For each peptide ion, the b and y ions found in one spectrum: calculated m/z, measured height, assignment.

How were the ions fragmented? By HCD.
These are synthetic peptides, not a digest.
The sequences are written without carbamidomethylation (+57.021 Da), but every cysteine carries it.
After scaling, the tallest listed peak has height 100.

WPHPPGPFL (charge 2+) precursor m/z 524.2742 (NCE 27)
[
  [132.102 82] [y(1)]
  [279.170 11] [y(2)]
  [284.139 8] [b(2)]
  [336.666 5] [b(6)^2+]
  [376.223 22] [y(3)]
  [385.193 49] [b(7)^2+]
  [421.198 52] [b(3)]
  [433.245 6] [y(4)]
  [458.727 41] [b(8)^2+]
  [518.251 8] [b(4)]
  [530.297 15] [y(5)]
  [615.304 6] [b(5)]
  [627.350 100] [y(6)]
  [672.325 95] [b(6)]
  [764.409 11] [y(7)]
  [769.378 11] [b(7)]
  [861.462 76] [y(8)]
  [916.446 87] [b(8)]
]

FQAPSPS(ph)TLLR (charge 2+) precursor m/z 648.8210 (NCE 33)
[
  [175.119 18] [y(1)]
  [276.134 100] [b(2)]
  [347.171 27] [b(3)]
  [383.697 9] [y(6)^2+]
  [427.213 3] [y(7)^2+]
  [475.739 15] [y(8)^2+]
  [502.335 4] [y(4)]
  [511.258 7] [y(9)^2+]
  [766.386 8] [y(6)]
  [950.471 26] [y(8)]
  [1021.508 21] [y(9)]
  [1149.566 4] [y(10)]
]

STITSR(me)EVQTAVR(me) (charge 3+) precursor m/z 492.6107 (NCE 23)
[
  [189.087 16] [b(2)]
  [189.135 2] [y(1)]
  [288.203 2] [y(2)]
  [294.677 2] [y(5)^2+]
  [302.171 1] [b(3)]
  [359.240 2] [y(3)]
  [395.209 1] [b(7)^2+]
  [403.219 2] [b(4)]
  [444.743 2] [b(8)^2+]
  [460.288 11] [y(4)]
  [493.791 2] [y(8)^2+]
  [508.772 2] [b(9)^2+]
  [537.307 19] [y(9)^2+]
  [559.296 2] [b(10)^2+]
  [587.831 100] [y(10)^2+]
  [588.346 40] [y(5)]
  [644.373 98] [y(11)^2+]
  [694.896 3] [y(12)^2+]
  [789.410 5] [b(7)]
  [888.479 3] [b(8)]
]

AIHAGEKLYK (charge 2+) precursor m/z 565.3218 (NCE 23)
[
  [147.113 5] [y(1)]
  [185.128 3] [b(2)]
  [310.176 6] [y(2)]
  [322.187 24] [b(3)]
  [393.224 12] [b(4)]
  [423.260 2] [y(3)]
  [450.246 2] [b(5)]
  [473.261 100] [y(8)^2+]
  [492.269 3] [b(9)^2+]
  [529.803 7] [y(9)^2+]
  [551.355 2] [y(4)]
  [579.289 3] [b(6)]
  [680.398 1] [y(5)]
  [707.383 2] [b(7)]
  [737.419 18] [y(6)]
  [808.456 27] [y(7)]
  [820.468 5] [b(8)]
  [945.515 8] [y(8)]
  [983.531 9] [b(9)]
]

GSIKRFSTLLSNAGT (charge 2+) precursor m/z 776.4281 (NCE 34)
[
  [120.066 44] [y(1)]
  [177.087 10] [y(2)]
  [439.248 11] [b(8)^2+]
  [495.790 37] [b(9)^2+]
  [542.341 21] [b(5)]
  [552.332 31] [b(10)^2+]
  [562.283 9] [y(6)]
  [595.848 16] [b(11)^2+]
  [652.870 51] [b(12)^2+]
  [688.388 45] [b(13)^2+]
  [689.409 14] [b(6)]
  [776.441 100] [b(7)]
  [877.489 14] [b(8)]
  [990.573 79] [b(9)]
  [1103.657 58] [b(10)]
  [1166.616 11] [y(11)]
  [1190.689 20] [b(11)]
  [1304.732 29] [b(12)]
]

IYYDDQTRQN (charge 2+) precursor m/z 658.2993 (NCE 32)
[
  [133.061 3] [y(1)]
  [261.119 2] [y(2)]
  [277.155 28] [b(2)]
  [417.220 6] [y(3)]
  [518.268 11] [y(4)]
  [520.226 3] [y(8)^2+]
  [555.245 1] [b(4)]
  [646.327 23] [y(5)]
  [761.354 30] [y(6)]
  [876.381 51] [y(7)]
  [1039.444 100] [y(8)]
  [1055.479 2] [b(8)]
  [1202.507 21] [y(9)]
]

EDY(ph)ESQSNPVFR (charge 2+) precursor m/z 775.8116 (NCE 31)
[
  [175.119 31] [y(1)]
  [245.077 10] [b(2)]
  [322.187 24] [y(2)]
  [421.256 3] [y(3)]
  [488.106 16] [b(3)]
  [518.309 100] [y(4)]
  [617.149 6] [b(4)]
  [632.352 32] [y(5)]
  [719.383 61] [y(6)]
  [847.442 32] [y(7)]
  [934.474 62] [y(8)]
  [1063.517 26] [y(9)]
  [1306.546 9] [y(10)]
]

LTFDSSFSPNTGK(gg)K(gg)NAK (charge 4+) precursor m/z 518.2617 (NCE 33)
[
  [147.113 7] [y(1)]
  [215.139 13] [b(2)]
  [218.150 5] [y(2)]
  [332.193 8] [y(3)]
  [395.883 10] [y(9)^3+]
  [424.893 2] [y(10)^3+]
  [437.249 3] [y(6)^2+]
  [477.234 8] [b(4)]
  [487.773 10] [y(7)^2+]
  [544.794 9] [y(8)^2+]
  [564.266 3] [b(5)]
  [574.331 11] [y(4)]
  [593.320 100] [y(9)^2+]
  [636.836 40] [y(10)^2+]
  [651.298 5] [b(6)]
  [710.371 5] [y(11)^2+]
  [753.887 2] [y(12)^2+]
  [797.403 2] [y(13)^2+]
  [798.367 3] [b(7)]
  [816.469 5] [y(5)]
  [873.490 15] [y(6)]
  [974.538 16] [y(7)]
  [1088.581 10] [y(8)]
  [1185.633 7] [y(9)]
  [1272.666 1] [y(10)]
]

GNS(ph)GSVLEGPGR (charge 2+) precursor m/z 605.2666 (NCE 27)
[
  [172.072 10] [b(2)]
  [175.119 5] [y(1)]
  [232.140 1] [y(2)]
  [329.193 16] [y(3)]
  [339.070 7] [b(3)]
  [386.215 93] [y(4)]
  [483.124 7] [b(5)]
  [515.257 73] [y(5)]
  [576.756 2] [y(11)^2+]
  [582.192 3] [b(6)]
  [628.341 100] [y(6)]
  [695.276 3] [b(7)]
  [727.410 48] [y(7)]
  [814.442 15] [y(8)]
  [824.319 2] [b(8)]
  [871.463 24] [y(9)]
  [1038.462 9] [y(10)]
]

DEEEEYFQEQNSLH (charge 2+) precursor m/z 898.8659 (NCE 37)
[
  [156.077 100] [y(1)]
  [245.077 88] [b(2)]
  [269.161 19] [y(2)]
  [356.193 15] [y(3)]
  [374.119 41] [b(3)]
  [470.236 19] [y(4)]
  [503.162 17] [b(4)]
  [598.294 6] [y(5)]
  [632.205 5] [b(5)]
  [727.337 15] [y(6)]
  [855.396 7] [y(7)]
  [1002.464 18] [y(8)]
  [1165.527 7] [y(9)]
]